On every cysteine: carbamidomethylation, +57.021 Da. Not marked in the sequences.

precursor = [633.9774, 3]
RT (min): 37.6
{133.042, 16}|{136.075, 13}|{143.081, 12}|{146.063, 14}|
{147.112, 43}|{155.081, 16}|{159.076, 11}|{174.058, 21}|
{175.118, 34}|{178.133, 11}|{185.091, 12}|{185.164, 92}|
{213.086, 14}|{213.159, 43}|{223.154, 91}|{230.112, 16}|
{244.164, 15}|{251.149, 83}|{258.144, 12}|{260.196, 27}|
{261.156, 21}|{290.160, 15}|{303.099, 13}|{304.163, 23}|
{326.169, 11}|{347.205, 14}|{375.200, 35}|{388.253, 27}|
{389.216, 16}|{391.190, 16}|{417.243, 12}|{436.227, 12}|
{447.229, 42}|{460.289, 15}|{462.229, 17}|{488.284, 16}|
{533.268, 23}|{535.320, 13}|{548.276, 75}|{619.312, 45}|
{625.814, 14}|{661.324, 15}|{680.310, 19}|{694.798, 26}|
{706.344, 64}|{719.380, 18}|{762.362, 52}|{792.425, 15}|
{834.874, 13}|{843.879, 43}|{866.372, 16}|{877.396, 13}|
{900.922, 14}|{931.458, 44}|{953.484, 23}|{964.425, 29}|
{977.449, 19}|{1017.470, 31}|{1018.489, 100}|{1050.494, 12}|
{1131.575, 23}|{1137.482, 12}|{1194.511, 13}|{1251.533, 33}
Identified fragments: y1 = 175.118; y4 = 447.229; y5 = 548.276; y6 = 619.312; y7 = 706.344; y8 = 866.372; y11 = 1137.482; y12 = 1194.511; y13 = 1251.533; y14²⁺ = 694.798; y17²⁺ = 843.879; b2 = 213.159; y17-H2O²⁺ = 834.874; a2 = 185.164; ATG internal = 230.112; GQLH internal = 436.227; immonium C(cam) = 133.042
Putative peptide: VLGQLHGGPSSCSATGTNR picked at isotope +1 [highly likely]
Modified residues: only the fixed ones | Calculated mass: 1897.9065 Da | Bonds covered: 11 of 18 | Neutral mass: 1898.910 Da (M+1 peak) | Stretches of unproven order: V1-L2, G3-L5, P9-S11, G16-N18
Further peaks fit a co-eluting peptide: HLSPDGQYVPR (2+), giving b2 = 251.149; y6 = 719.380; y8 = 931.458; y9 = 1018.489; y10 = 1131.575

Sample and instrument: Sample species: Sparus aurata. Recorded for this sample: material: skin mucus; treatment: hypoxia. Digestion was done with trypsin. Analysis was carried out on Q Exactive.